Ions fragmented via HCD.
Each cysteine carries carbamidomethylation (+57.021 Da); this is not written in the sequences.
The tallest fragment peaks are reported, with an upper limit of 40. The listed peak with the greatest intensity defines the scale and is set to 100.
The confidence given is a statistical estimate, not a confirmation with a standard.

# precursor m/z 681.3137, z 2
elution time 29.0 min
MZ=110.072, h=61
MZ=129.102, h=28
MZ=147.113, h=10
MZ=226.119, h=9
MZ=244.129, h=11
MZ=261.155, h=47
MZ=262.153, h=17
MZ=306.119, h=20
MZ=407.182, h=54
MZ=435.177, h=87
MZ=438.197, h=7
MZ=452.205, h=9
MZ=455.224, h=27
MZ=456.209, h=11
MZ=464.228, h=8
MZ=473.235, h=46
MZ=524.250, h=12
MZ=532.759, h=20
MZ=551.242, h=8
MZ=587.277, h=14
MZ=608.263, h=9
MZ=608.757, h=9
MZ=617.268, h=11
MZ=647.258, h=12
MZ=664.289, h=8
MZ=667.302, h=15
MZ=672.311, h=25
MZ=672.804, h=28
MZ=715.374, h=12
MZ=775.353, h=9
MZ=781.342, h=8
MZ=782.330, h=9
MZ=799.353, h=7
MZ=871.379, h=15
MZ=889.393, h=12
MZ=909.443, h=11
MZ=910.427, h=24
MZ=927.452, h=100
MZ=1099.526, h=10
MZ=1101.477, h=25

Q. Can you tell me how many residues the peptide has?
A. The peptide is 11 residues long.

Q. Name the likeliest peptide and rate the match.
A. [-17.0265]-QWHPDKNPDNK - 99%

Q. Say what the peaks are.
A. 110.072: Imm-H, 129.102: y1-H2O, 147.113: y1, 244.129: y2-NH3, 261.155: y2, 407.182: a3, 435.177: b3, 455.224: y4-H2O, 456.209: y4-NH3, 464.228: y8^2, 473.235: y4, 524.250: y9-NH3^2, 532.759: y9^2, 551.242: b9^2, 587.277: y5, 608.263: b10^2, 647.258: b5, 667.302: internal PDKNPD, 672.311: prec-H2O^2, 672.804: prec-NH3^2, 715.374: y6, 775.353: b6, 871.379: b7-H2O, 889.393: b7, 909.443: y8-H2O, 910.427: y8-NH3, 927.452: y8, 1101.477: b9

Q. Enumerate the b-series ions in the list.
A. b3, b5, b6, b7, b9 and b10.

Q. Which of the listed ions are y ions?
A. y1, y2, y4, y5, y6, y8 and y9.

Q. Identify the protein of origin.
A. DnaJ homolog subfamily B member 2 (DNAJB2, P25686), residues 29 to 39.